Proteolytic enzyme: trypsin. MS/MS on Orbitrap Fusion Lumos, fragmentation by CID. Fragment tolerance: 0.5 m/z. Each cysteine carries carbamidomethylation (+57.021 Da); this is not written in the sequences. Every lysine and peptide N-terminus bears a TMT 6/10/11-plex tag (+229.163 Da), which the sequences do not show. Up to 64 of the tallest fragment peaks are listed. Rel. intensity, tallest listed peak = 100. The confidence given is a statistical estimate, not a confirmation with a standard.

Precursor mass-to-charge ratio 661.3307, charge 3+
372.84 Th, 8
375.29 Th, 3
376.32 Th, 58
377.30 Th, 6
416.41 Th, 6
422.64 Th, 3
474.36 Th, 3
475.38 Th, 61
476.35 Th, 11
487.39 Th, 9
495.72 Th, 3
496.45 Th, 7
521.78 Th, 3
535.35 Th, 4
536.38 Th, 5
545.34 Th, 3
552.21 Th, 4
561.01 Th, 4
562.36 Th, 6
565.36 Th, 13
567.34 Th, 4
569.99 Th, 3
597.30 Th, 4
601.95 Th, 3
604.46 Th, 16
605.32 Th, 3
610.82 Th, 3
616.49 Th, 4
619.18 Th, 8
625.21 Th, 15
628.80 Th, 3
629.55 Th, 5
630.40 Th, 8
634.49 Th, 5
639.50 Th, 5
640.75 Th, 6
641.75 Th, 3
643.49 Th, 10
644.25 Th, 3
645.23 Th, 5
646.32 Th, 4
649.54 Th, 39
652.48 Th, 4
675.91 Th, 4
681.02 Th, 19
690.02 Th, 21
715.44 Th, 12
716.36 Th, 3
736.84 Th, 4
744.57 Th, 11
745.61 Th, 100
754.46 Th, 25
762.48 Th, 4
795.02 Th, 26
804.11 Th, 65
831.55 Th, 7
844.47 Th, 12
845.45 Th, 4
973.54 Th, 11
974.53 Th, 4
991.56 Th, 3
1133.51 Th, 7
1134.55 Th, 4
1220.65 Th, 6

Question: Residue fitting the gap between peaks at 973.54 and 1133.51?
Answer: Subtraction gives 159.97, which matches the residue mass of cysteine (C) with carbamidomethylation (160.03).

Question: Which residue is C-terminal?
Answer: The residue is lysine (K).

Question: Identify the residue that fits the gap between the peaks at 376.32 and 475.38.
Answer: The spacing comes out at 99.06. That corresponds to valine (V), residue mass 99.07.

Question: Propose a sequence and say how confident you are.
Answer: EGEGIEECSGTEVK
Chance of being right: 0.99

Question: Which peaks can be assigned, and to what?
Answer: {"y1": 376.32, "y1 iso1": 377.30, "y2": 475.38, "y2 iso1": 476.35, "b7²⁺": 487.39, "b3": 545.34, "b8²⁺": 567.34, "y8²⁺": 569.99, "y3": 604.46, "y3 iso1": 605.32, "b9²⁺": 610.82, "b10-H2O²⁺": 630.40, "y9²⁺": 634.49, "b10²⁺": 639.50, "b11-H2O²⁺": 681.02, "b11²⁺": 690.02, "b5": 715.44, "b5 iso1": 716.36, "y5-H2O": 744.57, "b12-H2O²⁺": 745.61, "b12²⁺": 754.46, "y5": 762.48, "b13-H2O²⁺": 795.02, "b13²⁺": 804.11, "y6-H2O": 831.55, "b6": 844.47, "b6 iso1": 845.45, "b7": 973.54, "b7 iso1": 974.53, "y7-H2O": 991.56, "b8": 1133.51, "b8 iso1": 1134.55, "b9": 1220.65}

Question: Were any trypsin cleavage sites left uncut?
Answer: Missed sites: 0.